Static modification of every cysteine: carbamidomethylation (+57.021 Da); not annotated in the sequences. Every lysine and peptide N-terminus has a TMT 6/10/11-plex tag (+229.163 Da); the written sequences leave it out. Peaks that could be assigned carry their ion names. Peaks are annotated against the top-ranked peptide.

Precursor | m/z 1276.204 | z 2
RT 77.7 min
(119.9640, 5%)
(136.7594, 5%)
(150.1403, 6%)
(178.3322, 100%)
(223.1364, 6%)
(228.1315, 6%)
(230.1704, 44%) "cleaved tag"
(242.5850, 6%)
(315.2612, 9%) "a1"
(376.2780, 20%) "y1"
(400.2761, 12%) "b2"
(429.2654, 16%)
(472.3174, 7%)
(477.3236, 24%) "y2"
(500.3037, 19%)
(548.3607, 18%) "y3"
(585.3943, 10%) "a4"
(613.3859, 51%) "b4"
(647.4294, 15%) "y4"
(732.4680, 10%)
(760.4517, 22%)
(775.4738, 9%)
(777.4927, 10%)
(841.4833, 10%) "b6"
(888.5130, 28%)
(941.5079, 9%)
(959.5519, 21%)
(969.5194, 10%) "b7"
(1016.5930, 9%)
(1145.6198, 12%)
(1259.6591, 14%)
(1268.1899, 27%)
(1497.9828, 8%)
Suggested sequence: LGVNNNQGVNIFNYQVATK
How sure: almost certain, 99%
Other possibilities: -
PTMs: only the fixed ones | Molecular formula: C108[13C]8H185N29[15N]2O33 | Monoisotopic mass: 2550.3960 Da | Intensity explained: 38% | Backbone bonds with an ion: 8 of 18 | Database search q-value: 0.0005 | Source protein: Rabankyrin-5 (ANKFY1, Q9P2R3) | Residues: 1070-1088 | Protein's organism: Homo sapiens

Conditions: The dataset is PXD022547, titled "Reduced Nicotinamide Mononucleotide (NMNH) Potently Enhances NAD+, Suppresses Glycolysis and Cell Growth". The sample was taken from Homo sapiens. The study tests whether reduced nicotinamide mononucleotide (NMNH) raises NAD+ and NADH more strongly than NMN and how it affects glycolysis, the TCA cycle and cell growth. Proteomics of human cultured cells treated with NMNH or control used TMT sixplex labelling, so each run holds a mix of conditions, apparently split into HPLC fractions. Sample details: material: cultured cells. Digestion protease: trypsin. Run on Orbitrap Fusion Lumos, fragmented with HCD.